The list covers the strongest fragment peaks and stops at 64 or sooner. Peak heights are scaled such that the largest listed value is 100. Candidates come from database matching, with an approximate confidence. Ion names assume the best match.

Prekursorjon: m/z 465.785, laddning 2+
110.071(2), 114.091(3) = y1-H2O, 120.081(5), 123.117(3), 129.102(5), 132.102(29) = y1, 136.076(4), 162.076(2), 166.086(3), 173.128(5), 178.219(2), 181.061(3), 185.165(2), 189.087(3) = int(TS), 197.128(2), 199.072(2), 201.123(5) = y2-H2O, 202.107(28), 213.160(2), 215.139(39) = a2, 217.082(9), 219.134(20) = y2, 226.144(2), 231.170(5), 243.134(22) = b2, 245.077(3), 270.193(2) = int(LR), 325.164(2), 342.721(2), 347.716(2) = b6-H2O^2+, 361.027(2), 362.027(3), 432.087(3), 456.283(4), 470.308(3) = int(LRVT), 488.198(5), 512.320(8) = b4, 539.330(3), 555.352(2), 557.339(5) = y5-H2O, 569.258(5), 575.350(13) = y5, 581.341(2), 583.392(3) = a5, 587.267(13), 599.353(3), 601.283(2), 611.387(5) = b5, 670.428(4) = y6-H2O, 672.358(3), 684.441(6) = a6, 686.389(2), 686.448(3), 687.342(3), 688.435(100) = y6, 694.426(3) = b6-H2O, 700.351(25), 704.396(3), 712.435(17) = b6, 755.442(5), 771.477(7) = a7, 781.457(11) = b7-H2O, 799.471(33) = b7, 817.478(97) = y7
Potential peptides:
- IELRVTSL | 0.99
Modifications: none; Elemental formula: C41H75N11O13; Calculated mass: 929.5546 Da; Cleavages seen: 7 of 7; From protein: Nuclear pore complex protein Nup205 (NUP205, Q92621); Species: Homo sapiens; Residues the ladder does not order: none

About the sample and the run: Source species: Homo sapiens. The sample: extract: HLA-I bound peptides (immunoprecipitation). Which protease was used? None; the peptides were measured undigested. Fragmentation by HCD; spectra measured on Orbitrap Fusion Lumos.